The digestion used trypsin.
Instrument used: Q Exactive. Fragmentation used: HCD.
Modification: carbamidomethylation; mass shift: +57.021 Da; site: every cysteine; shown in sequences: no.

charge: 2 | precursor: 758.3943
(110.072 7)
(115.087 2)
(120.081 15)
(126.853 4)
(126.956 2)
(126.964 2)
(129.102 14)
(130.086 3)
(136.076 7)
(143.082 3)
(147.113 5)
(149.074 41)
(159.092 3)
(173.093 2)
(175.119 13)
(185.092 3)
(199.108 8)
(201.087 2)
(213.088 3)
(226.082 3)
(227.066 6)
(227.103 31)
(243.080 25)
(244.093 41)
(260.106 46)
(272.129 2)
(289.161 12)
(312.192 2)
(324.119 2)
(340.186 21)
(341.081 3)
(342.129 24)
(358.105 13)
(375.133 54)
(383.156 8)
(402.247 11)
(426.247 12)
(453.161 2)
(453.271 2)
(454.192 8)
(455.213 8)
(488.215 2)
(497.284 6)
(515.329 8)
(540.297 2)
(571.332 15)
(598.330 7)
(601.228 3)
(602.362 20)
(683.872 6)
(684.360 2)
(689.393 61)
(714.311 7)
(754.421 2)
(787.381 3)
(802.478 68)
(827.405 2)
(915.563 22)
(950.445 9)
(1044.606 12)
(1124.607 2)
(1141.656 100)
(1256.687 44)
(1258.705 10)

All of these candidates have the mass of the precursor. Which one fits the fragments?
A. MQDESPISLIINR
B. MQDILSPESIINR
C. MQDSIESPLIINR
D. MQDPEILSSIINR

D, i.e. MQDPEILSSIINR. Matched b and y ions per candidate: 9 for A, 11 for B, 9 for C and 16 for D.

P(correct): 99%
Identified fragments: 175.119 -> y1, 185.092 -> int(DP-CO), 199.108 -> int(PE-CO), 213.088 -> int(DP), 227.103 -> int(PE), 243.080 -> b2-NH3, 244.093 -> int(QD), 260.106 -> b2, 289.161 -> y2, 324.119 -> int(DPE-H2O), 340.186 -> int(PEI), 342.129 -> int(DPE), 358.105 -> b3-NH3, 375.133 -> b3, 402.247 -> y3, 453.271 -> int(PEIL), 455.213 -> int(DPEI), 515.329 -> y4, 571.332 -> y10 2+, 601.228 -> b5, 602.362 -> y5, 683.872 -> y12-H2O 2+, 684.360 -> y12-NH3 2+, 689.393 -> y6, 714.311 -> b6, 802.478 -> y7, 915.563 -> y8, 1044.606 -> y9, 1141.656 -> y10, 1256.687 -> y11